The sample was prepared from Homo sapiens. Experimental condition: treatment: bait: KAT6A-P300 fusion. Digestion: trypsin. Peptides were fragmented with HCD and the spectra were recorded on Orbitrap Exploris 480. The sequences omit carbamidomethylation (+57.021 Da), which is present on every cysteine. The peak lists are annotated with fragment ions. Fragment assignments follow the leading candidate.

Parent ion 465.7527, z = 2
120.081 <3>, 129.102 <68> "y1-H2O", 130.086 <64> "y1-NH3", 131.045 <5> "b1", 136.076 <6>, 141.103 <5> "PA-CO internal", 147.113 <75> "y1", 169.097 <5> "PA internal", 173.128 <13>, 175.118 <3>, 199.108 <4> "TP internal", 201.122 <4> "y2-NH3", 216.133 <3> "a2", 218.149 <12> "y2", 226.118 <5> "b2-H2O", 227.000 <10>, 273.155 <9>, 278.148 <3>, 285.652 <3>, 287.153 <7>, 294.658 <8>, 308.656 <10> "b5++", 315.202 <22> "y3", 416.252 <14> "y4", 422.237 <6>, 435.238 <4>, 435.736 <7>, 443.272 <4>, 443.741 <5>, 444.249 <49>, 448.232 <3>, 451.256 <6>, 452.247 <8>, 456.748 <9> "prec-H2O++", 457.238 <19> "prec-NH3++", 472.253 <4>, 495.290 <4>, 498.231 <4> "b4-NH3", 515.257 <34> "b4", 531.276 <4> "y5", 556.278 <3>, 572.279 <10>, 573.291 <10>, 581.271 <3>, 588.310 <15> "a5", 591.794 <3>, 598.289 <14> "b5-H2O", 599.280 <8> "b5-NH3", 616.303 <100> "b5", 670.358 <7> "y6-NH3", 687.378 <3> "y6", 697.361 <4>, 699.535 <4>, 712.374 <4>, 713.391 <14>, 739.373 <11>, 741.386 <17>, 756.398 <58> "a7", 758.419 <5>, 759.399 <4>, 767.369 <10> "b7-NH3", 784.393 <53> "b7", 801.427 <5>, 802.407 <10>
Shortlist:
#1 [+43.0058]-SIRDTPAK (85%)
#2 none of these (15%)
PTMs: carbamylation on the N-terminus
Molecular formula: C38H67N13O14
Theoretical neutral mass: 929.4930 Da
Mass error: -2.4 ppm
Explained intensity: 70%
Source protein: Nucleophosmin (NPM1, P06748)
Stretches of unproven order: none